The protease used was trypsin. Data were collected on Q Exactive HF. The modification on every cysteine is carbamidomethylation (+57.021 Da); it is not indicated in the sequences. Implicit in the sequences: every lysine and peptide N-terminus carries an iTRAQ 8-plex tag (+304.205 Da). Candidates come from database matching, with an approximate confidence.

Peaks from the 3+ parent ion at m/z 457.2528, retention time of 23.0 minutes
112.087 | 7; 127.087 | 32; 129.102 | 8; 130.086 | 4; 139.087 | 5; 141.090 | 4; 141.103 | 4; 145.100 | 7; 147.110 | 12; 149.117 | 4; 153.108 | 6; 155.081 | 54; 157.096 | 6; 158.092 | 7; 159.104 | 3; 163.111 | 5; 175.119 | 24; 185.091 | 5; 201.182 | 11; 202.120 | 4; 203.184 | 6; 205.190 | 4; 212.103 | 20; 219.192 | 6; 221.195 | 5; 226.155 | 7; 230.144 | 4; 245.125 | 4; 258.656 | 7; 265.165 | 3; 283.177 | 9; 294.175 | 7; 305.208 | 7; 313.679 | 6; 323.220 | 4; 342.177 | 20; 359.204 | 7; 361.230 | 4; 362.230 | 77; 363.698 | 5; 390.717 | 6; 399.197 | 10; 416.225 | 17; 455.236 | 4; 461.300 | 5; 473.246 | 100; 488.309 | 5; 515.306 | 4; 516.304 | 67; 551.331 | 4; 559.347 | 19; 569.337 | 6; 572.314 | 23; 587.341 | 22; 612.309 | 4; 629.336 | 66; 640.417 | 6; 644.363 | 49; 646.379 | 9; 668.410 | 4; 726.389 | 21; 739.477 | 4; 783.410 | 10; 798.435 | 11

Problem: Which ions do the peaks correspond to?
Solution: 175.119 (y1), 359.204 (y3), 416.225 (y4), 473.246 (y5), 572.314 (y6), 629.336 (y7), 726.389 (y8), 363.698 (y8(2+)), 783.410 (y9), 362.230 (b1), 516.304 (b3), 587.341 (b4), 644.363 (b5), 798.435 (b7), 158.092 (y1-NH3), 245.125 (y2-NH3), 342.177 (y3-NH3), 399.197 (y4-NH3), 455.236 (y5-H2O), 612.309 (y7-NH3), 569.337 (b4-H2O), 488.309 (a3), 559.347 (a4), 127.087 (PG-CO internal), 129.102 (GV-CO internal), 155.081 (PG internal), 157.096 (GV internal), 185.091 (PS internal), 212.103 (GPG internal), 112.087 (imm R-NH3)

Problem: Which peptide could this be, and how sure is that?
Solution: GPGAGPGVGGPSR
Estimated probability: 99%